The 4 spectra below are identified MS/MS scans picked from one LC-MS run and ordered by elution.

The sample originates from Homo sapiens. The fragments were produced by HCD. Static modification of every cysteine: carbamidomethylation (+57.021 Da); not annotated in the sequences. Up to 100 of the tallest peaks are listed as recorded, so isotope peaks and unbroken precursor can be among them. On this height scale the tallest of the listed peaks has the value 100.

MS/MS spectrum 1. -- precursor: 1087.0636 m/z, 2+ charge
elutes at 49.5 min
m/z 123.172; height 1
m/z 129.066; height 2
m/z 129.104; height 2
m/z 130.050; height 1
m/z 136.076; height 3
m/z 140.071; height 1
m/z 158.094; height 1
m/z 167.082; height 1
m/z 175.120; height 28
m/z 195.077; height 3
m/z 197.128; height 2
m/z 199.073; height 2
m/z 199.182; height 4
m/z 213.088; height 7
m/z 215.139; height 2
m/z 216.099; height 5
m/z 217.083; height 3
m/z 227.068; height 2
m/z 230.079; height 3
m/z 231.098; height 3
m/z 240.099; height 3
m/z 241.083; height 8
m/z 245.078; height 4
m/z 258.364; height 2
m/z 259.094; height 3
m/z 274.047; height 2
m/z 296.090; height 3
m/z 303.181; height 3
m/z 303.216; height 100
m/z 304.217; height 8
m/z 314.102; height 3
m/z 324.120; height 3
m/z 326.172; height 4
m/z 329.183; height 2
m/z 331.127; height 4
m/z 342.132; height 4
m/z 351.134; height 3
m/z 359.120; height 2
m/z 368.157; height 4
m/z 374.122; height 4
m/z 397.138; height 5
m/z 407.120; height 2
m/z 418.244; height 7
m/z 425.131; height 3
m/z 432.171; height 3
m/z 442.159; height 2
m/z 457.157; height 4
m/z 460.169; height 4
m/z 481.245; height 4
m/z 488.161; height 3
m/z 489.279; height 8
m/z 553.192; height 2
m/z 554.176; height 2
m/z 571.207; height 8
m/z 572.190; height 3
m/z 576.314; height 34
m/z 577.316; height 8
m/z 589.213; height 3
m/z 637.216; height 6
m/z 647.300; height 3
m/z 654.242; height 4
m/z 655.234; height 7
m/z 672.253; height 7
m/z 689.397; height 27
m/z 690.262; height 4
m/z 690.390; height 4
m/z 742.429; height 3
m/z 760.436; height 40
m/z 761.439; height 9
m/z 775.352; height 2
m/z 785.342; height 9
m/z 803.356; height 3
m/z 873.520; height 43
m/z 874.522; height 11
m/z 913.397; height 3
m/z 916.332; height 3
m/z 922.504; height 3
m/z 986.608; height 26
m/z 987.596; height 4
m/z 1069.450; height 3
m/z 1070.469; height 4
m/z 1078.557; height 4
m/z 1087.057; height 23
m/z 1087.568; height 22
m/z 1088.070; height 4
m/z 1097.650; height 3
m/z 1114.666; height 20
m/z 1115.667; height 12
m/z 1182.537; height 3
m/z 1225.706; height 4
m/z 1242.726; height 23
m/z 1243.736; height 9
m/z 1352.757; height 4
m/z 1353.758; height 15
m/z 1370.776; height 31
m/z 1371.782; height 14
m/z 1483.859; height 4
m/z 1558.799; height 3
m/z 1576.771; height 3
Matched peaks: y1 at 175.120 | y2 at 303.216 | y3 at 418.244 | y4 at 489.279 | y5 at 576.314 | y6 at 689.397 | y7 at 760.436 | y8 at 873.520 | y9 at 986.608 | y10 at 1114.666 | y11 at 1242.726 | y12 at 1370.776 | y13 at 1483.859 | b2 at 216.099 | b3 at 331.127 | b4 at 460.169 | b5 at 589.213 | b6 at 690.262 | y1-17 at 158.094 | y11-17 at 1225.706 | y12-17 at 1353.758 | b2-17 at 199.073 | b3-17 at 314.102 | b4-18 at 442.159 | b5-18 at 571.207 | b5-17 at 572.190 | b6-18 at 672.253 | b7-18 at 785.342 | b8-18 at 913.397 | p-17^2+ at 1078.557 | int. TI-18 at 197.128 | int. ET-18 at 213.088 | int. TI at 215.139 | int. DE-28 at 217.083 | int. DE-18 at 227.068 | int. ND at 230.079 | int. ET at 231.098 | int. EE-18 at 241.083 | int. DE at 245.078 | int. EE at 259.094 | int. NDE at 359.120 | int. DEE at 374.122 | int. NDEE at 488.161 | y2 isotope at 304.217 | y5 isotope at 577.316 | y7 isotope at 761.439 | y8 isotope at 874.522 | y10 isotope at 1115.667 | y11 isotope at 1243.736 | y12 isotope at 1371.782
Rank 1: TNDEETIQQQILALSADKR
Est. probability: 0.99
Mass error: +4.8 ppm | From protein: Synapse-associated protein 1 (SYAP1, Q96A49) | Location: 130-148

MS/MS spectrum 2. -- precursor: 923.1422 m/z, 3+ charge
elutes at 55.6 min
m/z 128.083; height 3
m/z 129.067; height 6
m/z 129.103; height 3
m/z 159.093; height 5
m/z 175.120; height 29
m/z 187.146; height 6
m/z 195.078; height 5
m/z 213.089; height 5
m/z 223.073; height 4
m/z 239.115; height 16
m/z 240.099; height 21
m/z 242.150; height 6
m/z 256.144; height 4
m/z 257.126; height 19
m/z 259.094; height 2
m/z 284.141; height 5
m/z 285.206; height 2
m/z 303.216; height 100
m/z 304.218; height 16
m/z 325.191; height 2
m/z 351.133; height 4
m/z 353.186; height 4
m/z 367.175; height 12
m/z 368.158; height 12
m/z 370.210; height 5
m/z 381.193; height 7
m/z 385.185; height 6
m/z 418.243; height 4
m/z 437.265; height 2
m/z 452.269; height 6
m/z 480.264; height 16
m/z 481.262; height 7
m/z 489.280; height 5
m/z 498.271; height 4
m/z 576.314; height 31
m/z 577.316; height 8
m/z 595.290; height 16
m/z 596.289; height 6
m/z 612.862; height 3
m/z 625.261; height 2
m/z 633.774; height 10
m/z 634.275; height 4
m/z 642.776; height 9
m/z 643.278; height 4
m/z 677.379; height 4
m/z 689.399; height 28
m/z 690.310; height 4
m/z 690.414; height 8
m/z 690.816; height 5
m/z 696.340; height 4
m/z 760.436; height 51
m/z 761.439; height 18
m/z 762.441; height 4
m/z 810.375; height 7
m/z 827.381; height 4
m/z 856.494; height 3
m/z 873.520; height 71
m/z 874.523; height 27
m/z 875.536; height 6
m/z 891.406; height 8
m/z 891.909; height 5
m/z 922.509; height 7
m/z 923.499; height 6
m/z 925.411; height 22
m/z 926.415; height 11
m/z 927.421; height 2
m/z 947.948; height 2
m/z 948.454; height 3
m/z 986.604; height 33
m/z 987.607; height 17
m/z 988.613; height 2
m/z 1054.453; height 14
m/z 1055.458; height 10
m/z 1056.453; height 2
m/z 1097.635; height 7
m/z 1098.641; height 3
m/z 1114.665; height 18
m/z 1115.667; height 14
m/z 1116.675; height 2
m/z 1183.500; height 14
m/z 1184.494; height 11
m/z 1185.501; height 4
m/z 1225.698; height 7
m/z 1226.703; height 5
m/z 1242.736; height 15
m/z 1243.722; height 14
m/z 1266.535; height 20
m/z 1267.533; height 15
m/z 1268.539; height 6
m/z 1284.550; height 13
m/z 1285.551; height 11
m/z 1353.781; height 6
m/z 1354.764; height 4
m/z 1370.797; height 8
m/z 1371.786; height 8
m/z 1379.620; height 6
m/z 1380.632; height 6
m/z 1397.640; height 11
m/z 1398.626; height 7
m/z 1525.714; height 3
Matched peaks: y1 at 175.120 | y2 at 303.216 | y3 at 418.243 | y4 at 489.280 | y5 at 576.314 | y6 at 689.399 | y7 at 760.436 | y8 at 873.520 | y8^2+ at 437.265 | y9 at 986.604 | y10 at 1114.665 | b3 at 381.193 | b4 at 480.264 | b5 at 595.290 | b6 at 696.340 | b8 at 925.411 | b9 at 1054.453 | b10 at 1183.500 | b11 at 1284.550 | b12 at 1397.640 | y2-18 at 285.206 | y8-17 at 856.494 | y10-17 at 1097.635 | y11-17 at 1225.698 | y11-18^2+ at 612.862 | y12-17^2+ at 677.379 | b11-18 at 1266.535 | b12-18 at 1379.620 | a4 at 452.269 | int. IQ at 242.150 | int. PW-28 at 256.144 | int. QQ at 257.126 | int. EE at 259.094 | int. PW at 284.141 | int. IQQ at 370.210 | int. QQQ at 385.185 | int. IQQQ at 498.271 | imm(W) at 159.093 | y2 isotope at 304.218 | b4 isotope at 481.262 | y5 isotope at 577.316 | b5 isotope at 596.289 | y7 isotope at 761.439 | y7 2nd isotope at 762.441 | y8 isotope at 874.523 | b8 isotope at 926.415 | b8 2nd isotope at 927.421 | y9 isotope at 987.607 | y9 2nd isotope at 988.613 | b9 isotope at 1055.458 | b9 2nd isotope at 1056.453 | y10-17 isotope at 1098.641 | y10 isotope at 1115.667 | y10 2nd isotope at 1116.675 | b10 isotope at 1184.494 | b10 2nd isotope at 1185.501 | y11-17 isotope at 1226.703 | b11-18 isotope at 1267.533 | b11-18 2nd isotope at 1268.539 | b11 isotope at 1285.551 | b12-18 isotope at 1380.632
Rank 1: PPWVDTNDEETIQQQILALSADKR
Est. probability: 0.99
Mass error: +8.1 ppm | From protein: Synapse-associated protein 1 (SYAP1, Q96A49) | Location: 125-148

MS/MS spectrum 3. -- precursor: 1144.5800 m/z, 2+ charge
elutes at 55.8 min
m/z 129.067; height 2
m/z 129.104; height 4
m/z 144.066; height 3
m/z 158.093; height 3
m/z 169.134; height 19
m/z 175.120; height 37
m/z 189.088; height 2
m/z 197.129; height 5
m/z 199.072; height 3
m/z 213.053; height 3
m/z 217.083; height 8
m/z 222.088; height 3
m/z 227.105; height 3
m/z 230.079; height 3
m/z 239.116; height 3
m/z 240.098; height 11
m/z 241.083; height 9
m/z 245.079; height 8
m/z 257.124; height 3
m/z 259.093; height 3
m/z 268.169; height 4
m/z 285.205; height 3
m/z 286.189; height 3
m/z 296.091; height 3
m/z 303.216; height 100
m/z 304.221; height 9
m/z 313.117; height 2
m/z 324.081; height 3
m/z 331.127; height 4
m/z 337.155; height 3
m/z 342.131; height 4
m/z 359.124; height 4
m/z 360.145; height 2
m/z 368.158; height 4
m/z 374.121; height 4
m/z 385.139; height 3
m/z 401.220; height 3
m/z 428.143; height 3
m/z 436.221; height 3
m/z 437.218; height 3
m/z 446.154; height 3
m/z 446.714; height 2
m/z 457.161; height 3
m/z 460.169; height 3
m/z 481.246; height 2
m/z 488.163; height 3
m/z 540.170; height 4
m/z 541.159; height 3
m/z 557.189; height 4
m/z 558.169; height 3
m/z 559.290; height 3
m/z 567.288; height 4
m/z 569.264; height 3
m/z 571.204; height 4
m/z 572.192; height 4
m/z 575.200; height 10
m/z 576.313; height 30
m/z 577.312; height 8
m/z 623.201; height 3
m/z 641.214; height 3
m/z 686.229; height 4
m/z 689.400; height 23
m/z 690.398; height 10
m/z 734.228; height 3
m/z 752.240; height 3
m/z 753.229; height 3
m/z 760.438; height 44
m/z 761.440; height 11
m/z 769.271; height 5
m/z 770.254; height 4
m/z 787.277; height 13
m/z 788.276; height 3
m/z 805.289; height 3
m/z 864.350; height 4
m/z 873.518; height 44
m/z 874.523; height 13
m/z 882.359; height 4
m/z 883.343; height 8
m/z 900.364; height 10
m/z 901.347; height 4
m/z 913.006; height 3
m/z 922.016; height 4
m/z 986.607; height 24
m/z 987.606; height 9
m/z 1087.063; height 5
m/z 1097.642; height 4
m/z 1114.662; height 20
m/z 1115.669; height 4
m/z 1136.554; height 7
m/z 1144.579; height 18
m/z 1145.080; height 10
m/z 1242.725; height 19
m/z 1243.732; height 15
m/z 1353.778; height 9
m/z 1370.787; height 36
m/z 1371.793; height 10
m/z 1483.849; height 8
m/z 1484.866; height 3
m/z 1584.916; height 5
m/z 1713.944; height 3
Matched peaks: y1 at 175.120 | y2 at 303.216 | y5 at 576.313 | y6 at 689.400 | y7 at 760.438 | y8 at 873.518 | y9 at 986.607 | y10 at 1114.662 | y11 at 1242.725 | y12 at 1370.787 | y14 at 1584.916 | y15 at 1713.944 | y16^2+ at 922.016 | y19^2+ at 1087.063 | b2 at 217.083 | b3 at 331.127 | b4 at 446.154 | b5 at 575.200 | b7 at 805.289 | y1-17 at 158.093 | y2-18 at 285.205 | y2-17 at 286.189 | y3-17 at 401.220 | y5-17 at 559.290 | y10-17 at 1097.642 | y16-18^2+ at 913.006 | b2-18 at 199.072 | b3-18 at 313.117 | b4-18 at 428.143 | b5-18 at 557.189 | b5-17 at 558.169 | b6-18 at 686.229 | b7-18 at 787.277 | b8-18 at 900.364 | b8-17 at 901.347 | a2 at 189.088 | p^2+ at 1144.579 | int. ND at 230.079 | int. EE-18 at 241.083 | int. DE at 245.079 | int. QQ at 257.124 | int. EE at 259.093 | int. EET-18 at 342.131 | int. NDE at 359.124 | int. EET at 360.145 | int. DEE at 374.121 | int. TNDE at 460.169 | int. NDEE at 488.163 | y2 isotope at 304.221 | y5 isotope at 577.312 | y6 isotope at 690.398 | y7 isotope at 761.440 | b7-18 isotope at 788.276 | y8 isotope at 874.523 | y9 isotope at 987.606 | y10 isotope at 1115.669 | p^2+ isotope at 1145.080 | y11 isotope at 1243.732 | y12 isotope at 1371.793
Rank 1: DTNDEETIQQQILALSADKR
Est. probability: 0.99
Mass error: +7.1 ppm | From protein: Synapse-associated protein 1 (SYAP1, Q96A49) | Location: 129-148

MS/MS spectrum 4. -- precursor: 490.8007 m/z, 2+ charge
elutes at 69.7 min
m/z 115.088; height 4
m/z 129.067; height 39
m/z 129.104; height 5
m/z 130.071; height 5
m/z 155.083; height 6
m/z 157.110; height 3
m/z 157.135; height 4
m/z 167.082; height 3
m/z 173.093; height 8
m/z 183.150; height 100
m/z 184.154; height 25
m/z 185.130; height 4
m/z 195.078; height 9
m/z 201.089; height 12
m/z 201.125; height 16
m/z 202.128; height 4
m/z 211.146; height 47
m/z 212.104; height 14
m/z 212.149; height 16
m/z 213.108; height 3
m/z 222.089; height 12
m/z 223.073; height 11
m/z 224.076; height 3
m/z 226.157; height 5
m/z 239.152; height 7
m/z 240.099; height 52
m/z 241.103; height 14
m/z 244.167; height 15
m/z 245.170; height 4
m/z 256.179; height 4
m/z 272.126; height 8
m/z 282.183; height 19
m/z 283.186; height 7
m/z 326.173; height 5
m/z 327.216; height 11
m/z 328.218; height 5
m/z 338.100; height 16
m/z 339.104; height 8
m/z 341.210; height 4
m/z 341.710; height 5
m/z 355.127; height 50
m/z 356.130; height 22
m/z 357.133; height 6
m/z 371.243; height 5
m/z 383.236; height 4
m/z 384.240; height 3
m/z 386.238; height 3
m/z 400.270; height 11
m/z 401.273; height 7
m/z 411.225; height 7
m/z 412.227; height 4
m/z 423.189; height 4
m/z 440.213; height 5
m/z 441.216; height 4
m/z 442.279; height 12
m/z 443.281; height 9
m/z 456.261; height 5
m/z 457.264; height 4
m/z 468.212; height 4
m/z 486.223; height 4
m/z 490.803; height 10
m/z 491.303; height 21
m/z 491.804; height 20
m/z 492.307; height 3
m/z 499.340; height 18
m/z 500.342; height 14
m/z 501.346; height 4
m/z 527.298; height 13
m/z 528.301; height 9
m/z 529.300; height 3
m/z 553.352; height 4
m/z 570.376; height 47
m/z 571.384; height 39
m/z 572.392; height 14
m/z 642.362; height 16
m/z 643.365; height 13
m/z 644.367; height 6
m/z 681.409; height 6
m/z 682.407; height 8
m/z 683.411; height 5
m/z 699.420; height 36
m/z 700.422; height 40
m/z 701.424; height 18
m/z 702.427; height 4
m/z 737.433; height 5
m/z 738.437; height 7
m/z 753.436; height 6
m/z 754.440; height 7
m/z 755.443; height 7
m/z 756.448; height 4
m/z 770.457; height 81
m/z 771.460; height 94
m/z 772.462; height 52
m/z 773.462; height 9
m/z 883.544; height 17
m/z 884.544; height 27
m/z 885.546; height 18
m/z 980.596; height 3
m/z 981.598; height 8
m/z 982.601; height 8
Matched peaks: y2 at 244.167 | y3 at 400.270 | y4 at 499.340 | y5 at 570.376 | y6 at 699.420 | y7 at 770.457 | y8 at 883.544 | y8^2+ at 442.279 | b2 at 211.146 | b3 at 282.183 | b4 at 411.225 | b7 at 737.433 | y1-18 at 129.104 | y2-18 at 226.157 | y5-17 at 553.352 | y6-18 at 681.409 | y6-18^2+ at 341.210 | y7-17 at 753.436 | a2 at 183.150 | p^2+ at 490.803 | p at 980.596 | int. LA-28 at 157.135 | int. AE-28 at 173.093 | int. LA at 185.130 | int. AE at 201.089 | int. VR at 256.179 | int. AEA at 272.126 | int. AVR at 327.216 | int. EAVR at 456.261 | a2 isotope at 184.154 | b2 isotope at 212.149 | y2 isotope at 245.170 | b3 isotope at 283.186 | int. AVR isotope at 328.218 | b4 isotope at 412.227
Rank 1: PLAEAVRPK
Est. probability: 0.99
Mass error: +5.5 ppm | From protein: Synapse-associated protein 1 (SYAP1, Q96A49) | Location: 239-247